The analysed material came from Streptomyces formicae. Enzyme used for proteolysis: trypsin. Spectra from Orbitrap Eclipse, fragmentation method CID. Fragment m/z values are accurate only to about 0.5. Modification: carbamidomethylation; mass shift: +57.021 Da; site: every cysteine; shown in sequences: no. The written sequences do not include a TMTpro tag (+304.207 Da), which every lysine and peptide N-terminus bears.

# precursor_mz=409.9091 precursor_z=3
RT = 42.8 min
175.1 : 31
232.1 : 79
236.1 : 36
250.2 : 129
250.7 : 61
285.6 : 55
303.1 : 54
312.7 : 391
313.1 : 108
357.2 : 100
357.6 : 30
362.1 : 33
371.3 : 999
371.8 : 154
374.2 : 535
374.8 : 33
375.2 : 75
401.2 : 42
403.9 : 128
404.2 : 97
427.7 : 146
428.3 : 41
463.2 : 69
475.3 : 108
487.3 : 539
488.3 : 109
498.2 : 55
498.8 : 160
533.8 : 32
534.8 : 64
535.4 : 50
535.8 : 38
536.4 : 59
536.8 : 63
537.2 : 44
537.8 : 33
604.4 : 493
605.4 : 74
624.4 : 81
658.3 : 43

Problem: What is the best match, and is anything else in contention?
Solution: VAEHLAQR, confident

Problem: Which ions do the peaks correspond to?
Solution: 371.3 = b4++, 487.3 = y4, 374.2 = y3, 604.4 = b3, 312.7 = y5++, 427.7 = b5++, 488.3 = y4 isotope, 475.3 = b2, 357.2 = y3-NH3, 404.2 = b1, 624.4 = y5, 605.4 = b3 isotope, 463.2 = b6++, 303.1 = y2, 175.1 = y1

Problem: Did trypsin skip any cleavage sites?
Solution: No missed cleavages.

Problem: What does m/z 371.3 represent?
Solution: What appears at m/z 371.3 is b4++, namely the first 4 residues (VAEH), charge 2+.